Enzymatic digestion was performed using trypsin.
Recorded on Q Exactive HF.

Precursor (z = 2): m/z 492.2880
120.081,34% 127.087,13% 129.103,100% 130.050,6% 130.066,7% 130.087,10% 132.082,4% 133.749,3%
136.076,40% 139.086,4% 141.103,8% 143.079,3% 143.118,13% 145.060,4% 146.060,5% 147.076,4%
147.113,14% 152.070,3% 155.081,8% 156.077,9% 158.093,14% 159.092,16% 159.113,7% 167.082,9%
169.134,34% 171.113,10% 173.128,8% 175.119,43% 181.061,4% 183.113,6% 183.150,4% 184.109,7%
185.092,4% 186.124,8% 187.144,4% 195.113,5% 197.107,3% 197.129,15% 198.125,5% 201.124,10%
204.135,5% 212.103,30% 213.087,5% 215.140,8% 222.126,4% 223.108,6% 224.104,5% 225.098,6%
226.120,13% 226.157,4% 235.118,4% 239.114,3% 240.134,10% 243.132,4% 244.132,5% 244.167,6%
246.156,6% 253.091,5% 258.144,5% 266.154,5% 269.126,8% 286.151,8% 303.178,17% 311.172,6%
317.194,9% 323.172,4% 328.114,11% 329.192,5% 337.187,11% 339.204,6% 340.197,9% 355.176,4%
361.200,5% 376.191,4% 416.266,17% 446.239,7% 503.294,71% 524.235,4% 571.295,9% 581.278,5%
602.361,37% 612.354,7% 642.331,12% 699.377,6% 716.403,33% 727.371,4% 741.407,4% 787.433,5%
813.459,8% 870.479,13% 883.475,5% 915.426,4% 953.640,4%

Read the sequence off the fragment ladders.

A precursor at m/z 492.2880 with charge 2+ means a neutral mass of 982.561 Da.

y ladder, starting at 19.018 for water plus a proton, read from the C-terminus:
y1 175.119: +156.101 = R
y2 246.156: +71.037 = A
y3 303.178: +57.022 = G
y4 416.266: +113.088 = L/I
y5 503.294: +87.028 = S
y6 602.361: +99.067 = V
y7 716.403: +114.042 = N
y8 813.459: +97.056 = P
y9 870.479: +57.020 = G
Gap between the last y ion and the whole peptide (MH+): 113.09 = L/I

The matching sequence is LGPNVSIGAR, which has a calculated mass of 982.556 Da. These steps cannot tell L from I.

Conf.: fairly high, 90%
Explained peaks: y1 (175.119), y2 (246.156), y3 (303.178), y4 (416.266), y5 (503.294), y6 (602.361), y7 (716.403), y8 (813.459), y9 (870.479), b2 (171.113), y1-NH3 (158.093), y3-NH3 (286.151), y7-NH3 (699.377), a2 (143.118), int(SIG-H2O) (240.134), int(SIG) (258.144), int(GPN) (269.126), int(PNV) (311.172)